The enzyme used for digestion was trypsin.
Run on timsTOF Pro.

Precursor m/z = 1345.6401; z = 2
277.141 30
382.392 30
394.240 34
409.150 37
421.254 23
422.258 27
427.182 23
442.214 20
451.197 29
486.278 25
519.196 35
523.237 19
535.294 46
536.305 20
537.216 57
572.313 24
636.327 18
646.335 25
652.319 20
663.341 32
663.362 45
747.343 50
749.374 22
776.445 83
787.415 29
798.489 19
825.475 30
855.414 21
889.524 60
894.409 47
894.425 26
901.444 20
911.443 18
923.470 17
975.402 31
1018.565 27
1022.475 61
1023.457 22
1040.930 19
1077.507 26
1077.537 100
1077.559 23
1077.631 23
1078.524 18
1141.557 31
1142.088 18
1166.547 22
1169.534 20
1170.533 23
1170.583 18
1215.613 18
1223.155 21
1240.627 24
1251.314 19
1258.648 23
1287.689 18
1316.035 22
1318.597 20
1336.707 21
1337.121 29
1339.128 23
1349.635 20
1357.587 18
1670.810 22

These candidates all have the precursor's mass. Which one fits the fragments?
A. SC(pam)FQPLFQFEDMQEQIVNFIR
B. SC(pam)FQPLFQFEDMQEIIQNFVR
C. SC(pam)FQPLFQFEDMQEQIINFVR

Answer: B
Matches (b and y ions) = 10 for A, 14 for B and 12 for C.

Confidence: 99%
Interpreted peaks:
1077.537 → y17 2+
776.445 → y6
1022.475 → b8
889.524 → y7
537.216 → b4
747.343 → b6
535.294 → y4
663.362 → y5
409.150 → b3
519.196 → b4-H2O
1141.557 → y18 2+
1337.121 → precursor-NH3 2+
1018.565 → y8
894.425 → b7
646.335 → y5-NH3
1170.533 → b9 isotope
421.254 → y3
1169.534 → b9